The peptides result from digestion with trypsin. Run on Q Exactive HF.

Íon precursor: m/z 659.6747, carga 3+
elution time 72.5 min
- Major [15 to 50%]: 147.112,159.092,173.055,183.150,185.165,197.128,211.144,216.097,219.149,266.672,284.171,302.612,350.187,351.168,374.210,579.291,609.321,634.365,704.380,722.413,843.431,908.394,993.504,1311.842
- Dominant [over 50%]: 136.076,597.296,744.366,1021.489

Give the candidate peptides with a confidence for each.
IPIYFSQGDLVFPTDHK
Assignment confidence: confident

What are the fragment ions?
y5 597.296; b9 1021.489; y6 744.366; Imm-Y 136.076; y2 284.171; a2 183.150; y7 843.431; b5 634.365; internal SQ 216.097; y5-H2O 579.291; internal GD 173.055; y1 147.112; b2 211.144; a9 993.504